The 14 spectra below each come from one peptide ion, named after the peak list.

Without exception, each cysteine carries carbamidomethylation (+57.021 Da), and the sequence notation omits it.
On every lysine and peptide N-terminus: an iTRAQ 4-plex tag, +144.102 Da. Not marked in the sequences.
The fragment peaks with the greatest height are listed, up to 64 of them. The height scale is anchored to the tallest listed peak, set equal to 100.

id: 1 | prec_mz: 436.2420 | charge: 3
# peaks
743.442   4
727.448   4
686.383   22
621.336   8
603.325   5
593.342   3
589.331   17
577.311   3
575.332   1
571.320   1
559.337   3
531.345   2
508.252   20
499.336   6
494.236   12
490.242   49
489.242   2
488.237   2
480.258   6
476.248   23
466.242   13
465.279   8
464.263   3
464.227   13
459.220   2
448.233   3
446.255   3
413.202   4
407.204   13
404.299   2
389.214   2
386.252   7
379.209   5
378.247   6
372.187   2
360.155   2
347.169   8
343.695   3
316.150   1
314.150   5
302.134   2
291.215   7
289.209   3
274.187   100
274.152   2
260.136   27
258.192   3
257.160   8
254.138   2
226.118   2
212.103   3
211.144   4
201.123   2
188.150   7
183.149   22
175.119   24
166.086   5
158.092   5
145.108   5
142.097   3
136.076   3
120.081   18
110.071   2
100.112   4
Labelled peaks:
175.119: y_1 +R
274.187: y_2 +V
389.214: y_3 +D
476.248: y_4 +S
589.331: y_5 +I
686.383: y_6 +P
343.695: y_6(2+)
260.136: b_1 +D
407.204: b_2 +F
508.252: b_3 +T
621.336: b_4 +L
158.092: y_1-NH3
257.160: y_2-NH3
372.187: y_3-NH3
459.220: y_4-NH3
571.320: y_5-H2O
490.242: b_3-H2O
603.325: b_4-H2O
379.209: a_2
480.258: a_3
593.342: a_4
183.149: internal-LP-CO
201.123: internal-IS
211.144: internal-LP
302.134: internal-SDV
316.150: internal-ISD
413.202: internal-PISD
120.081: immonium F
145.108: cleaved tag
Interpretation: DFTLPISDVR (near certain, 99%)
Modifications: only the fixed ones
Precursor mass error: -0.7 ppm
Bonds covered: 9 of 9
Organism: Mus musculus

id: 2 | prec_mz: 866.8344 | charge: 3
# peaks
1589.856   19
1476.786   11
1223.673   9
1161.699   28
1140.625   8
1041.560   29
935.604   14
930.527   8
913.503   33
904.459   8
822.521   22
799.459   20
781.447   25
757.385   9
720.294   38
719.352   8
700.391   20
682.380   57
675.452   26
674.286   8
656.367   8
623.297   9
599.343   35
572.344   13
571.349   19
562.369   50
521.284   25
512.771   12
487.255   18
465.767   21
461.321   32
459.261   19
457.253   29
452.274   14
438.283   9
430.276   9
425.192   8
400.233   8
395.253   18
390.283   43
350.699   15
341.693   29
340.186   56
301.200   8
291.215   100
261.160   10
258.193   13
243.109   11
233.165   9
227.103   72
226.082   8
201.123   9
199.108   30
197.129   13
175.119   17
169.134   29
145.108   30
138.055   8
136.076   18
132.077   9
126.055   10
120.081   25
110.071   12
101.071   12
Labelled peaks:
291.215: y_1 +K
390.283: y_2 +V
461.321: y_3 +A
562.369: y_4 +T
675.452: y_5 +L
822.521: y_6 +F
935.604: y_7 +L
1161.699: y_9 +PE
258.193: b_1 +I
395.253: b_2 +H
452.274: b_3 +G
599.343: b_4 +F
700.391: b_5 +T
350.699: b_5(2+)
799.459: b_6 +V
400.233: b_6(2+)
913.503: b_7 +N
457.253: b_7(2+)
1041.560: b_8 +Q
521.284: b_8(2+)
1140.625: b_9 +V
572.344: y_9-H2O(2+)
682.380: b_5-H2O
341.693: b_5-H2O(2+)
781.447: b_6-H2O
512.771: b_8-NH3(2+)
1223.673: b_10-H2O
571.349: a_4
169.134: internal-PV-CO
197.129: internal-PV
199.108: internal-TP
201.123: internal-TV
227.103: internal-PE
233.165: internal-LF-CO
243.109: internal-NQ
261.160: internal-LF
340.186: internal-PEL
487.255: internal-PELF
101.071: immonium Q
110.071: immonium H
120.081: immonium F
145.108: cleaved tag
Interpretation: IHGFTVNQVTPVPELFLTAVK (near certain, 99%)
Modifications: only the fixed ones
Precursor mass error: -0.4 ppm
Bonds covered: 17 of 20
Organism: Mus musculus

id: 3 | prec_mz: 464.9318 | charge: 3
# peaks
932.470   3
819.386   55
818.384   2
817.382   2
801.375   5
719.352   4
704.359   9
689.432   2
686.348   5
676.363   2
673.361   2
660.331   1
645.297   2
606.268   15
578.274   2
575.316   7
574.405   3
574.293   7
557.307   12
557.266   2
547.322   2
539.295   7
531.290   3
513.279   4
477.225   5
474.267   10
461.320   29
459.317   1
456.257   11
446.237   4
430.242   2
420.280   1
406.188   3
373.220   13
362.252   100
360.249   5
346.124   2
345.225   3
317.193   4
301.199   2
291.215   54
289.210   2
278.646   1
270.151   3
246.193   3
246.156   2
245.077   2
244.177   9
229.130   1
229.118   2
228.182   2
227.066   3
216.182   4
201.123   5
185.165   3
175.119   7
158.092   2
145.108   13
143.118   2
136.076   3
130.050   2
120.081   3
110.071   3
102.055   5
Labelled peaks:
291.215: y_1 +K
362.252: y_2 +A
461.320: y_3 +V
574.405: y_4 +L
689.432: y_5 +D
244.177: b_1 +V
373.220: b_2 +E
474.267: b_3 +T
575.316: b_4 +T
704.359: b_5 +E
819.386: b_6 +D
932.470: b_7 +L
456.257: b_3-H2O
557.307: b_4-H2O
686.348: b_5-H2O
801.375: b_6-H2O
216.182: a_1
547.322: a_4
676.363: a_5
201.123: internal-DL-CO
227.066: internal-ED-H2O
229.118: internal-DL
245.077: internal-ED
346.124: internal-TED
102.055: immonium E
145.108: cleaved tag
Interpretation: VETTEDLVAK (near certain, 99%)
Modifications: only the fixed ones
Precursor mass error: -1.1 ppm
Bonds covered: 9 of 9
Organism: Mus musculus

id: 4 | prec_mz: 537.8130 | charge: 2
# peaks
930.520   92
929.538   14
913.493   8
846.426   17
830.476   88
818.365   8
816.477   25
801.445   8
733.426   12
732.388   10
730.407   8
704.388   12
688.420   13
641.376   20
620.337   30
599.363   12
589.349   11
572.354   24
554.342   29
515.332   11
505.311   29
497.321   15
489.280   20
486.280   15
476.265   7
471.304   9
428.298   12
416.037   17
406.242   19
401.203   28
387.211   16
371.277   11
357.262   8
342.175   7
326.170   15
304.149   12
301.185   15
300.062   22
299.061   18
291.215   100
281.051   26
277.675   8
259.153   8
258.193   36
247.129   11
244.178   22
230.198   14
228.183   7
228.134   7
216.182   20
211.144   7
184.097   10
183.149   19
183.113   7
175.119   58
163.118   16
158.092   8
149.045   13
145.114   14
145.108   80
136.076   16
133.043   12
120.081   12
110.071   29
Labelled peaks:
175.119: y_1 +R
476.265: y_4 +MAV
589.349: y_5 +I
688.420: y_6 +V
816.477: y_8 +GA
259.153: b_1 +N
387.211: b_3 +GA
486.280: b_4 +V
599.363: b_5 +I
730.407: b_6 +M
801.445: b_7 +A
158.092: y_1-NH3
145.108: cleaved tag
Interpretation: NGAVIMAVR (very likely, 90%)
Modifications: only the fixed ones
Precursor mass error: -2.1 ppm
Bonds covered: 7 of 8
Organism: Mus musculus

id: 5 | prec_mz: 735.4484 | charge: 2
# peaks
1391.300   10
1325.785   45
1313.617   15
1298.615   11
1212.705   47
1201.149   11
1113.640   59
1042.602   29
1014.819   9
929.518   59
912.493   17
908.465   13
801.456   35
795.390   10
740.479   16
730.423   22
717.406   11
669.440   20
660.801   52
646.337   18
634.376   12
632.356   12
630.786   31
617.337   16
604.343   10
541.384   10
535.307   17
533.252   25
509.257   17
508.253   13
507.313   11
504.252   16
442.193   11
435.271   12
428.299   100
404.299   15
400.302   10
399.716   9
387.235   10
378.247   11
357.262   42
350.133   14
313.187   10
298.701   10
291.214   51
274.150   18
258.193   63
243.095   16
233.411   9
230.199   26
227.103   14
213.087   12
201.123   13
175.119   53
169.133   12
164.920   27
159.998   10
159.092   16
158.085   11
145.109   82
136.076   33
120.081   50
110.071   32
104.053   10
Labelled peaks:
175.119: y_1 +R
504.252: y_4 +TNN
617.337: y_5 +L
730.423: y_6 +L
801.456: y_7 +A
929.518: y_8 +Q
1042.602: y_9 +L
1113.640: y_10 +A
1212.705: y_11 +V
258.193: b_1 +L
357.262: b_2 +V
428.299: b_3 +A
541.384: b_4 +L
669.440: b_5 +Q
740.479: b_6 +A
912.493: y_8-NH3
230.199: a_1
400.302: a_3
313.187: internal-ALQ
145.109: cleaved tag
Interpretation: LVALQALLTNNR (near certain, 99%)
Modifications: only the fixed ones
Precursor mass error: -1.7 ppm
Bonds covered: 9 of 11
Organism: Mus musculus

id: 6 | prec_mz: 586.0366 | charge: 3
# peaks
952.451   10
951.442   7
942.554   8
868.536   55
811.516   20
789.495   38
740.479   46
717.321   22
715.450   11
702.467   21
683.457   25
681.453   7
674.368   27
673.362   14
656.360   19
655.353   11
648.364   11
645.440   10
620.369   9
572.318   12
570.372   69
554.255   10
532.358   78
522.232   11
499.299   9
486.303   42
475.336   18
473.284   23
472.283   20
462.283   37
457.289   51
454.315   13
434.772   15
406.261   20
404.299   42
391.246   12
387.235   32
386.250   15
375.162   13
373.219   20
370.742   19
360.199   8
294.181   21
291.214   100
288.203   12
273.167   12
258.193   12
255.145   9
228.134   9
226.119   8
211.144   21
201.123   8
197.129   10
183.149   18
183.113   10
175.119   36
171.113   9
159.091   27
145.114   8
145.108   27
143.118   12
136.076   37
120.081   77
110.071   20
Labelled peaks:
291.214: y_1 +K
404.299: y_2 +I
475.336: y_3 +A
532.358: y_4 +G
645.440: y_5 +L
702.467: y_6 +G
789.495: y_7 +S
273.167: b_1 +Q
386.250: b_2 +I
457.289: b_3 +A
570.372: b_4 +I
683.457: b_5 +I
740.479: b_6 +G
811.516: b_7 +A
868.536: b_8 +G
143.118: internal-IG-CO
171.113: internal-IG
228.134: internal-AGV
145.108: cleaved tag
Interpretation: QIAIIGAGVSGLGAIK (near certain, 99%)
Modifications: only the fixed ones
Precursor mass error: +1.0 ppm
Bonds covered: 15 of 15
Organism: Mus musculus

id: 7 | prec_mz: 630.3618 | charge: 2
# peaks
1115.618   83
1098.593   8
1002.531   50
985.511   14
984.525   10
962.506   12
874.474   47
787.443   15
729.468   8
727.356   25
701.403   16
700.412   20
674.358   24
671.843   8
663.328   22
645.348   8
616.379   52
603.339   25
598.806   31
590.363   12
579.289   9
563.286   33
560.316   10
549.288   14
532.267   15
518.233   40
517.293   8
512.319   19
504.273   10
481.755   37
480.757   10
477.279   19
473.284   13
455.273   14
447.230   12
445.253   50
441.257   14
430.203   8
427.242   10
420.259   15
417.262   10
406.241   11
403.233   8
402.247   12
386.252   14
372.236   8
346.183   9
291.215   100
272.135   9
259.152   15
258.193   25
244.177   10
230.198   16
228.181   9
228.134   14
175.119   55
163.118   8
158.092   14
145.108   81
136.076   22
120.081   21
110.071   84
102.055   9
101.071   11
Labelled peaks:
175.119: y_1 +R
346.183: y_3 +GN
447.230: y_4 +T
560.316: y_5 +L
674.358: y_6 +N
787.443: y_7 +L
874.474: y_8 +S
1002.531: y_9 +Q
258.193: b_1 +L
386.252: b_2 +Q
473.284: b_3 +S
700.412: b_5 +LN
158.092: y_1-NH3
272.135: y_2-NH3
430.203: y_4-NH3
984.525: y_9-H2O
985.511: y_9-NH3
455.273: b_3-H2O
230.198: a_1
101.071: immonium Q
145.108: cleaved tag
Interpretation: LQSLNLTGNR (near certain, 99%)
Modifications: only the fixed ones
Precursor mass error: -2.0 ppm
Bonds covered: 8 of 9
Organism: Mus musculus

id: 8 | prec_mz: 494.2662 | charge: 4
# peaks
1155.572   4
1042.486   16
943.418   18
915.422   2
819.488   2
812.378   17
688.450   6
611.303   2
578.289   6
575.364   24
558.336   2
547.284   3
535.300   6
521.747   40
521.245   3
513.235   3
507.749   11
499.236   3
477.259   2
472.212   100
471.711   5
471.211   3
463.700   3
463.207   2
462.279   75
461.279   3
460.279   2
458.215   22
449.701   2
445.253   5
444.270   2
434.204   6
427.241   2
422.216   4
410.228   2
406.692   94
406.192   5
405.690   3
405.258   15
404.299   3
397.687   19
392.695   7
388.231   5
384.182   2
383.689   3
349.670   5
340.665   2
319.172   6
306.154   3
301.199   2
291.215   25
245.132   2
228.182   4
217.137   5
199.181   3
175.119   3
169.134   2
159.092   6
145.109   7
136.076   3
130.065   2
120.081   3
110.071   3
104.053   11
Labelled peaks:
291.215: y_1 +K
405.258: y_2 +N
462.279: y_3 +G
575.364: y_4 +I
688.450: y_5 +L
819.488: y_6 +M
410.228: b_2 +QH
611.303: b_4 +SN
306.154: b_4(2+)
349.670: b_5(2+) +S
812.378: b_6 +N
406.692: b_6(2+)
943.418: b_7 +M
472.212: b_7(2+)
1042.486: b_8 +V
521.747: b_8(2+)
1155.572: b_9 +I
578.289: b_9(2+)
388.231: y_2-NH3
444.270: y_3-H2O
445.253: y_3-NH3
558.336: y_4-NH3
340.665: b_5-H2O(2+)
397.687: b_6-H2O(2+)
463.207: b_7-H2O(2+)
463.700: b_7-NH3(2+)
513.235: b_8-NH3(2+)
915.422: a_7
217.137: internal-IM-CO
245.132: internal-IM
104.053: immonium M
110.071: immonium H
145.109: cleaved tag
Interpretation: QHSNSNMVIMLIGNK (near certain, 98%)
Modifications: only the fixed ones
Precursor mass error: -3.7 ppm
Bonds covered: 12 of 14
Organism: Mus musculus

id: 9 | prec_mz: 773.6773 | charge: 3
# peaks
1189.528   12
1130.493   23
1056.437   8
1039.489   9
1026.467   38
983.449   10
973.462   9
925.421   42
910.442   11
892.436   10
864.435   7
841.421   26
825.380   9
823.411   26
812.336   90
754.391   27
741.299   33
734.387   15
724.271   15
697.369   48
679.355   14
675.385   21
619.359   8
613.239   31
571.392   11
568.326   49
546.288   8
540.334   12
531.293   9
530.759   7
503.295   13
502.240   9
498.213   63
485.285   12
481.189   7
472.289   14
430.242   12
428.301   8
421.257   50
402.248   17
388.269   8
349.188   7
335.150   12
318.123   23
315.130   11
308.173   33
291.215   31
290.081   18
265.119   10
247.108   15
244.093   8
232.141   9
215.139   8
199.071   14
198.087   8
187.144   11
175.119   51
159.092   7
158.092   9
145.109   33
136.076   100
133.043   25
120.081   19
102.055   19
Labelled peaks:
175.119: y_1 +R
335.150: y_2 +C
498.213: y_3 +Y
613.239: y_4 +D
741.299: y_5 +Q
812.336: y_6 +A
925.421: y_7 +L
1026.467: y_8 +T
1189.528: y_9 +Y
308.173: b_1 +Y
421.257: b_2 +I
568.326: b_3 +F
697.369: b_4 +E
754.391: b_5 +G
841.421: b_6 +S
1130.493: b_8 +CE
158.092: y_1-NH3
318.123: y_2-NH3
481.189: y_3-NH3
724.271: y_5-NH3
679.355: b_4-H2O
823.411: b_6-H2O
983.449: b_7-H2O
540.334: a_3
187.144: internal-TL-CO
215.139: internal-TL
244.093: internal-QD
247.108: internal-YT-H2O
265.119: internal-YT
290.081: internal-CE
315.130: internal-AQD
102.055: immonium E
120.081: immonium F
133.043: immonium C(cam)
136.076: immonium Y
145.109: cleaved tag
Interpretation: YIFEGSCEYTLAQDYCR (near certain, 99%)
Modifications: only the fixed ones
Precursor mass error: -0.2 ppm
Bonds covered: 15 of 16
Organism: Mus musculus

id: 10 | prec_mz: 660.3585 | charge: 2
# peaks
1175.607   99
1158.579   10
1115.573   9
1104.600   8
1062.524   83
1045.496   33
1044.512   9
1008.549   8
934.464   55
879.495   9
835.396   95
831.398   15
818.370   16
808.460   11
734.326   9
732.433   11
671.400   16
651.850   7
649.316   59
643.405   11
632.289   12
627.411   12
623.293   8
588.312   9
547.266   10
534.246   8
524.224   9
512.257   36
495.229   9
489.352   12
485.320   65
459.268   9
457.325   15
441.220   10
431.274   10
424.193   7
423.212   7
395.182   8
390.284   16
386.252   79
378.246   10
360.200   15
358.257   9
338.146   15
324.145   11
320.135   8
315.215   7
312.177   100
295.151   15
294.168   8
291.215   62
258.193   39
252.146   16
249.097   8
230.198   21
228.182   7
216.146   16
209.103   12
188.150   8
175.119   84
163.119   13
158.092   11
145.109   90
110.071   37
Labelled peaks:
175.119: y_1 +R
312.177: y_2 +H
441.220: y_3 +E
512.257: y_4 +A
649.316: y_5 +H
835.396: y_6 +W
934.464: y_7 +V
1062.524: y_8 +Q
258.193: b_1 +I
386.252: b_2 +Q
485.320: b_3 +V
671.400: b_4 +W
808.460: b_5 +H
879.495: b_6 +A
158.092: y_1-NH3
294.168: y_2-H2O
295.151: y_2-NH3
423.212: y_3-H2O
424.193: y_3-NH3
495.229: y_4-NH3
632.289: y_5-NH3
818.370: y_6-NH3
1044.512: y_8-H2O
1045.496: y_8-NH3
230.198: a_1
358.257: a_2
457.325: a_3
643.405: a_4
651.850: prec-NH3(2+)
209.103: internal-HA
320.135: internal-HAE-H2O
324.145: internal-WH
338.146: internal-HAE
395.182: internal-WHA
524.224: internal-WHAE
110.071: immonium H
145.109: cleaved tag
Interpretation: IQVWHAEHR (near certain, 99%)
Modifications: only the fixed ones
Precursor mass error: +0.6 ppm
Bonds covered: 8 of 8
Organism: Mus musculus

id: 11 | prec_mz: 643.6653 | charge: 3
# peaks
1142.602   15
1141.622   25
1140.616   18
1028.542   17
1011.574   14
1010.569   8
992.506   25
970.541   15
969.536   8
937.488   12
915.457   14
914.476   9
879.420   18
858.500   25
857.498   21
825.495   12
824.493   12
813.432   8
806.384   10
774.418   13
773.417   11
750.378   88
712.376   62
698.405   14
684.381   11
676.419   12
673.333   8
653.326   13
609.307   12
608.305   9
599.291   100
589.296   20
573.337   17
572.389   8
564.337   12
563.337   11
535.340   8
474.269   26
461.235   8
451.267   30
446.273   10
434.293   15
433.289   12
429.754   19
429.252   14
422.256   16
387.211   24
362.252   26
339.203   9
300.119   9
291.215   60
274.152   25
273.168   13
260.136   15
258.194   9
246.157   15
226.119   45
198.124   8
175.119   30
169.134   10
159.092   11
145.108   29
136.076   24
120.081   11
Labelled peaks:
175.119: y_1 +R
451.267: y_3 +YL
653.326: y_5 +SD
750.378: y_6 +P
879.420: y_7 +E
992.506: y_8 +L
609.307: y_10(2+) +PQ
273.168: b_1 +Q
387.211: b_2 +N
599.291: b_4 +PD
712.376: b_5 +I
937.488: b_7 +PQ
684.381: a_5
300.119: internal-PSD
339.203: internal-IPQ
136.076: immonium Y
145.108: cleaved tag
Interpretation: QNPDIPQLEPSDYLR (near certain, 99%)
Modifications: only the fixed ones
Precursor mass error: -1.1 ppm
Bonds covered: 10 of 14
Organism: Mus musculus

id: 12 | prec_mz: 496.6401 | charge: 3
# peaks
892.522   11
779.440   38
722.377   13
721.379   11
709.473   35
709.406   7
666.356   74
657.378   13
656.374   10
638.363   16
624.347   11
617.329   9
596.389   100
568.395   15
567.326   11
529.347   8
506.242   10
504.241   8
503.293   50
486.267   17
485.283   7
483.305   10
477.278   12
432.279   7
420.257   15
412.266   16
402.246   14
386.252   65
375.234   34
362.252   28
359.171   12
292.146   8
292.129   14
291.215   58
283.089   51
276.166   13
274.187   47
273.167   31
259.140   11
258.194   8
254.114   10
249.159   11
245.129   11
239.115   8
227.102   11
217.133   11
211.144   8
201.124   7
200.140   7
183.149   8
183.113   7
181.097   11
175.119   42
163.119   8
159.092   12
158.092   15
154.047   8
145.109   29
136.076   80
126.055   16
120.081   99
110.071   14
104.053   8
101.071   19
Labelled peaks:
175.119: y_1 +R
276.166: y_2 +T
375.234: y_3 +V
503.293: y_4 +Q
666.356: y_5 +Y
779.440: y_6 +L
892.522: y_7 +L
273.167: b_1 +Q
386.252: b_2 +L
483.305: b_3 +P
596.389: b_4 +L
709.473: b_5 +L
158.092: y_1-NH3
259.140: y_2-NH3
485.283: y_4-H2O
486.267: y_4-NH3
568.395: a_4
183.113: internal-VT-H2O
183.149: internal-LP-CO
201.124: internal-VT
211.144: internal-LP
292.129: internal-YQ
101.071: immonium Q
136.076: immonium Y
145.109: cleaved tag
Interpretation: QLPLLLYQVTR (near certain, 99%)
Modifications: only the fixed ones
Precursor mass error: -0.6 ppm
Bonds covered: 10 of 10
Organism: Mus musculus

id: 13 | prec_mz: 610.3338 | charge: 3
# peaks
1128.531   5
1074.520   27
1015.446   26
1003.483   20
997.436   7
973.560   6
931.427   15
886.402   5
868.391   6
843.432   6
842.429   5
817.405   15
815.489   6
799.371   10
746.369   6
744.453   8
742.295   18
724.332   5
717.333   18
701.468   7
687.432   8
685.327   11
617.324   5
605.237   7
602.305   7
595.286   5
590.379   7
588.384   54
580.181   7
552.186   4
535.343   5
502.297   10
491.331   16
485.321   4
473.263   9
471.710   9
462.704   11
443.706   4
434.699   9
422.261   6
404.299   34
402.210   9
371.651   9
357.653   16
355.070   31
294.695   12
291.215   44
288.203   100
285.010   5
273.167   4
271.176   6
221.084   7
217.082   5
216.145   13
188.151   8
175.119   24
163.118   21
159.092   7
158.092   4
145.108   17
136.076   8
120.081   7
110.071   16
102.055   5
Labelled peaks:
291.215: y_1 +K
404.299: y_2 +L
491.331: y_3 +S
588.384: y_4 +P
294.695: y_4(2+)
701.468: y_5 +L
273.167: b_1 +Q
402.210: b_2 +E
685.327: b_5 +PGE
799.371: b_6 +N
886.402: b_7 +S
1015.446: b_8 +E
1128.531: b_9 +I
868.391: b_7-H2O
997.436: b_8-H2O
102.055: immonium E
145.108: cleaved tag
Interpretation: QEPGENSEILPSLK (near certain, 99%)
Modifications: only the fixed ones
Precursor mass error: -1.4 ppm
Bonds covered: 11 of 13
Organism: Mus musculus

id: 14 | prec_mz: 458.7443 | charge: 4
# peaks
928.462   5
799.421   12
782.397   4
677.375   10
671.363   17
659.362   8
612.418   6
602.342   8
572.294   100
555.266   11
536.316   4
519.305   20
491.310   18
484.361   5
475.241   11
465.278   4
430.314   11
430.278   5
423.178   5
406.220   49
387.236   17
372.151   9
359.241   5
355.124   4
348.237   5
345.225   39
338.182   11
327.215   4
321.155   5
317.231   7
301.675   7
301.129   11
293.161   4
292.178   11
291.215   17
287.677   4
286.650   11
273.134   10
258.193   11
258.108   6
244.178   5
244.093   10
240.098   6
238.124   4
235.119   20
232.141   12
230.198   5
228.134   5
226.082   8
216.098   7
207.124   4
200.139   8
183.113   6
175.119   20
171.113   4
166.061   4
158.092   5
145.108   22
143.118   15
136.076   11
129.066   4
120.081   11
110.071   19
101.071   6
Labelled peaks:
175.119: y_1 +R
338.182: y_2 +Y
475.241: y_3 +H
238.124: y_3(2+)
572.294: y_4 +P
286.650: y_4(2+)
671.363: y_5 +V
799.421: y_6 +Q
928.462: y_7 +E
292.178: b_1 +F
406.220: b_2 +N
519.305: b_3 +L
677.375: b_5 +TG
158.092: y_1-NH3
321.155: y_2-NH3
555.266: y_4-NH3
782.397: y_6-NH3
602.342: b_4-H2O
659.362: b_5-H2O
491.310: a_3
143.118: internal-GL-CO
171.113: internal-GL
200.139: internal-NL-CO
207.124: internal-PH-CO
216.098: internal-NE-CO
226.082: internal-NE-H2O
228.134: internal-NL
235.119: internal-PH
240.098: internal-EQ-H2O
244.093: internal-NE
258.108: internal-EQ
273.134: internal-HY-CO
301.129: internal-HY
372.151: internal-NEQ
101.071: immonium Q
110.071: immonium H
120.081: immonium F
136.076: immonium Y
145.108: cleaved tag
Interpretation: FNLTGLNEQVPHYR (near certain, 99%)
Modifications: only the fixed ones
Precursor mass error: -1.0 ppm
Bonds covered: 11 of 13

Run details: The sample was obtained from Mus musculus. Sample details: material: sperm; itraq mix: Cmtm4 knockout and wild type. Proteolysis was carried out with trypsin. For these measurements the instrument was Q Exactive.